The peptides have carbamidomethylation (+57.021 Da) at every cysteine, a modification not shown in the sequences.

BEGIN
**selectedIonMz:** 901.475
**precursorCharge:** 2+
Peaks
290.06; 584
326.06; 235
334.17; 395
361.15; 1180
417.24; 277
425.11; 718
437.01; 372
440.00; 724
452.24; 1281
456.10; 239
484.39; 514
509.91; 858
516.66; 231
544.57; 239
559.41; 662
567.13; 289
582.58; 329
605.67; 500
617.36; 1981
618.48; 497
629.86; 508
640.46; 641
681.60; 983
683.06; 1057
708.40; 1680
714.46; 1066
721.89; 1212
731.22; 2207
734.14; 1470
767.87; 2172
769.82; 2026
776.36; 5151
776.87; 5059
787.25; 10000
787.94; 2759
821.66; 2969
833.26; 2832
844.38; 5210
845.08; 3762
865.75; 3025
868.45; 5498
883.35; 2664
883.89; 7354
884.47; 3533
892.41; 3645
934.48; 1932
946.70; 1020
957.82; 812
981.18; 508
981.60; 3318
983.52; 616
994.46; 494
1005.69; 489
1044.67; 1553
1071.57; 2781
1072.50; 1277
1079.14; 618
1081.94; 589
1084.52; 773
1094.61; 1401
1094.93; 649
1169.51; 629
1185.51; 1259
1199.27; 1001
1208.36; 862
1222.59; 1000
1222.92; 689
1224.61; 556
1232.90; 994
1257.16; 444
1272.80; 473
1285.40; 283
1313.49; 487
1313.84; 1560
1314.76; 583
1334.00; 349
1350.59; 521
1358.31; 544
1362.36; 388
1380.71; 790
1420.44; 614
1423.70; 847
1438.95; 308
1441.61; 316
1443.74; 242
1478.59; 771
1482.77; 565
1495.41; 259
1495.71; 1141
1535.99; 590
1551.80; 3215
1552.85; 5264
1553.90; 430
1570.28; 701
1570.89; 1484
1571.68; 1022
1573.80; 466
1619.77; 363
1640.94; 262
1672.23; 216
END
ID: HLGGSQQLLHNKQEGR (firm)
Modifications: none
Elemental formula: C75H124N28O24
Theoretical neutral mass: 1800.9343 Da
Intensity explained: 36%
Order taken from the database: G3-S5, G15-R16
Ions assigned:
868.45: y7
1552.85: b14-H2O
776.36: y14^2
892.41: prec-H2O^2
981.60: y8
1551.80: y14
833.26: y15^2
1071.57: b10
617.36: y5
934.48: b9
708.40: b7
1313.84: b12
1570.89: b14
1094.61: y9
452.24: b5
1072.50: b10 isotope
1185.51: b11
361.15: y3
714.46: y6-NH3
1222.59: y10
1423.70: b13-H2O
1314.76: b12 isotope
618.48: y5 isotope

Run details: The enzyme used for digestion was trypsin. The mass spectrometer used for acquisition was Orbitrap Fusion. Fragment masses are of low resolution, good to about 0.5 m/z.